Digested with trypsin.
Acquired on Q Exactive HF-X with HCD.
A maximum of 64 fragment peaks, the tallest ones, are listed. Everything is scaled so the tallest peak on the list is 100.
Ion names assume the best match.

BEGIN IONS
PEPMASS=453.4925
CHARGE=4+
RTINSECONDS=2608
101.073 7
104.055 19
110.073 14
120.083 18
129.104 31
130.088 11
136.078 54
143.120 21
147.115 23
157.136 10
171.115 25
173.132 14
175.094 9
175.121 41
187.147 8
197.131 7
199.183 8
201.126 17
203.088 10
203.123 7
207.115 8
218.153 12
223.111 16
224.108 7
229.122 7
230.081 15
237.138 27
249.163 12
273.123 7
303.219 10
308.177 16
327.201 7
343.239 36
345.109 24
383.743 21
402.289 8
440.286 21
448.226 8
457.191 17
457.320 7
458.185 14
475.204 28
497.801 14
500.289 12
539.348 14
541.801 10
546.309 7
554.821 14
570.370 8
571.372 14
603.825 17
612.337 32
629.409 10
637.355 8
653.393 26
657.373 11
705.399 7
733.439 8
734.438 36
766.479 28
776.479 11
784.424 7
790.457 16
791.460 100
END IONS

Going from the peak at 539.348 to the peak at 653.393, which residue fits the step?
The step is 114.045; asparagine (N) has residue mass 114.043 and matches it.

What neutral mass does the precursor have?
It is 1809.941 Da, since (m/z − 1.00728) × 4 gives that value.

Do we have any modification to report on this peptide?
Nope.

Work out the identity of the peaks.
175.121 [y1+], 303.219 [y2+], 402.289 [y3+], 539.348 [y4+], 653.393 [y5+], 327.201 [y5++], 766.479 [y6+], 383.743 [y6++], 440.286 [y7++], 497.801 [y8++], 554.821 [y9++], 612.337 [y10++], 203.088 [b2+], 475.204 [b5+], 546.309 [y9-NH3++], 603.825 [y10-NH3++], 457.191 [b5-H2O+], 175.094 [a2+], 273.123 [int. GNT], 345.109 [int. DND], 104.055 [M immonium], 110.073 [H immonium]

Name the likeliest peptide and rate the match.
{"MAGNTLDNDILNHVKR": "99%"}

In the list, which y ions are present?
y1, y2, y3, y4, y5, y6, y7, y8, y9 and y10.

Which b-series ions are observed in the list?
b2 and b5.